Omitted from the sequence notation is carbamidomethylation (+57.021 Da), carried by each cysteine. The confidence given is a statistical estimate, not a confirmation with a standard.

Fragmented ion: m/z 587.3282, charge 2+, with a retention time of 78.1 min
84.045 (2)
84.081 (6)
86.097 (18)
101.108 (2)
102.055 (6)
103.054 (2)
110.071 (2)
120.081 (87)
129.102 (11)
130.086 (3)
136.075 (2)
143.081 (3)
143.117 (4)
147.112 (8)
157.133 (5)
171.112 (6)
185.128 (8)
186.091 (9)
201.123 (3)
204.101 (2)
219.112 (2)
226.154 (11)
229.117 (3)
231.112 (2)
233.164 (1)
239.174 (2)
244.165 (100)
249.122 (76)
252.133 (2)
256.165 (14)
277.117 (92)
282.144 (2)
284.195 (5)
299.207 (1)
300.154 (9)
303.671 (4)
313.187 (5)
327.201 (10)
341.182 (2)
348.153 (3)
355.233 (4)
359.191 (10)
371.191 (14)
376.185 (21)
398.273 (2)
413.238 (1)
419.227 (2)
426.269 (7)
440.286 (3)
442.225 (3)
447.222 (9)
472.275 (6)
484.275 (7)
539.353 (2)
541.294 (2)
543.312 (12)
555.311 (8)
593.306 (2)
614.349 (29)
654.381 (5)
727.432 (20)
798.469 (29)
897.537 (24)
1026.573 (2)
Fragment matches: 147.112 y1 +K, 244.165 y2 +P, 359.191 y3 +D, 472.275 y4 +L, 543.312 y5 +A, 614.349 y6 +A, 727.432 y7 +I, 798.469 y8 +A, 897.537 y9 +V, 1026.573 y10 +E, 277.117 b2 +FE, 376.185 b3 +V, 447.222 b4 +A, 129.102 y1-H2O, 130.086 y1-NH3, 226.154 y2-H2O, 341.182 y3-H2O, 249.122 a2, 419.227 a4, 143.081 AA internal, 143.117 VA-CO internal, 157.133 AI-CO internal, 171.112 VA internal, 185.128 AI internal, 201.123 EV-CO internal, 229.117 EV internal, 256.165 AIA internal, 282.144 EVA-H2O internal, 284.195 VAI internal, 300.154 EVA internal, 327.201 AIAA internal, 355.233 VAIA internal, 371.191 AALD internal, 413.238 EVAI internal, 84.045 imm. E-H2O, 84.081 imm. K-NH3, 86.097 imm. L/I, 101.108 imm. K, 102.055 imm. E, 120.081 imm. F
Putative peptide: FEVAIAALDPK
Match confidence: confident
Modifications: none
Formula: C55H88N12O16
Calculated mass: 1172.6441 Da
Mass error: -1.9 ppm
Matched intensity: 89%
Bonds covered: 10 of 10
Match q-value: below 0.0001
From protein: Argininosuccinate synthase (argG, Q8CWZ0)
Protein's organism: Streptococcus mutans
Residues the ladder does not order: none

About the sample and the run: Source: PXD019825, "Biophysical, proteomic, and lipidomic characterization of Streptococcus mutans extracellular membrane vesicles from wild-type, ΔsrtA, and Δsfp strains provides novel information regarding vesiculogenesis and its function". In terms of species, the sample is from Streptococcus mutans serotype C. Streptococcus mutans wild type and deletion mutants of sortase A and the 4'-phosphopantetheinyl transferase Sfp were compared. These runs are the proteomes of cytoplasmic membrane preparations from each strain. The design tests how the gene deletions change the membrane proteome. Bligh and Dyer protein extraction, trypsin/Lys-C digestion, nanoLC on C18 with a 260 min gradient, Q Exactive HF Orbitrap, label-free, data-dependent acquisition. Conditions of this sample: material: cytoplasmic membrane; medium: Terleckyj defined medium; genotype: wild type. Peptides were produced with trypsin as the protease. The spectra were recorded on Q Exactive HF.